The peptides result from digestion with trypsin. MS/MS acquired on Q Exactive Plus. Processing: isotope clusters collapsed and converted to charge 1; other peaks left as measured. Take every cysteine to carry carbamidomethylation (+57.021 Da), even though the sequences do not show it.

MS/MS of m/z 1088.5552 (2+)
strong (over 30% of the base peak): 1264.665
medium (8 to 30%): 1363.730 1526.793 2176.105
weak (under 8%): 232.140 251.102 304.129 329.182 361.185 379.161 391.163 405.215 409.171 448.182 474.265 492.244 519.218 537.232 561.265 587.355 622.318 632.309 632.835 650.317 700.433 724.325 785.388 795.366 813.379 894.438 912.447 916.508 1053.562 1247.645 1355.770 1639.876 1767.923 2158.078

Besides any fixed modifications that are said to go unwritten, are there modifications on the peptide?
Nope.

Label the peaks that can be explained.
232.14 is y2+, 361.19 is y3+, 474.27 is y4+, 587.36 is y5+, 700.43 is y6+, 916.51 is y8+, 1053.56 is y9+, 1264.67 is y11+, 632.84 is y11++, 1363.73 is y12+, 1526.79 is y13+, 1639.88 is y14+, 1767.92 is y15+, 409.17 is b4+, 537.23 is b5+, 650.32 is b6+, 813.38 is b7+, 912.45 is b8+, 1247.65 is y11-NH3+, 304.13 is b3-H2O+, 391.16 is b4-H2O+, 519.22 is b5-H2O+, 632.31 is b6-H2O+, 795.37 is b7-H2O+, 894.44 is b8-H2O+, 622.32 is a6+, 2176.11 is parent+, 251.10 is internal SY, 329.18 is internal SQL, 379.16 is internal YSQ, 405.22 is internal QLY, 492.24 is internal YSQL

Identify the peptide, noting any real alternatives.
1. ASYSQLYVPNHSEIIIEGR | 99%

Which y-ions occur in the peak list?
y2, y3, y4, y5, y6, y8, y9, y11, y12, y13, y14 and y15.

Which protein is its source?
Anhydromevalonate phosphate decarboxylase (NVIE_013060, A0A060HPR1), residues 240 to 258.

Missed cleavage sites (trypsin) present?
No, none.